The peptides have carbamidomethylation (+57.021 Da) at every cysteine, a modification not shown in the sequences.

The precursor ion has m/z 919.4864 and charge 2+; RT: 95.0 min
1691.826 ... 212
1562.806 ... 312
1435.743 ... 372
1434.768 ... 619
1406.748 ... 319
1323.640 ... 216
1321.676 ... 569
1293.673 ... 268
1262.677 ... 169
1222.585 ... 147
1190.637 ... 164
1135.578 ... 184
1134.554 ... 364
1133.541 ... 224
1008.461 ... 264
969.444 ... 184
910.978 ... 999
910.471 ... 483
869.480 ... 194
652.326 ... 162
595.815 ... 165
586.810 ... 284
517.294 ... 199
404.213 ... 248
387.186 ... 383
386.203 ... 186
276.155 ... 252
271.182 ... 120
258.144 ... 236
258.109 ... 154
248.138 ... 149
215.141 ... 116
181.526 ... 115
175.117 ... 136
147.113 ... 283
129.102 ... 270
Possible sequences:
1. QFNRPIISFSMIQEK [highly likely, 90%]
Modified residues: none
Share of listed intensity explained: 68%
Cleavages seen: 5 of 14
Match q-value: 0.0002
Labelled peaks:
y1: 147.113
y2: 276.155
y3: 404.213
y4: 517.294
b10: 1190.637
b10^2: 595.815
b11: 1321.676
b12: 1434.768
b13: 1562.806
b14: 1691.826
y1-H2O: 129.102
y2-H2O: 258.144
y3-H2O: 386.203
y3-NH3: 387.186
b10-H2O^2: 586.810
b11-H2O^2: 652.326
a2: 248.138
a11: 1293.673
prec-H2O^2: 910.471
prec-NH3^2: 910.978
internal QE: 258.109

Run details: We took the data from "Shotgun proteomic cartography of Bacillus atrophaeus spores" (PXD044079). Species: Bacillus atrophaeus ATCC 9372. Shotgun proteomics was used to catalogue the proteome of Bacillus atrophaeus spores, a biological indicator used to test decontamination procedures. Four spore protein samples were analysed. Sample details: strain: ATCC 9372; material: spores; extract: SDS-PAGE single band, trypsin digest. The protease used was trypsin. The mass spectrometer used for acquisition was Q Exactive HF.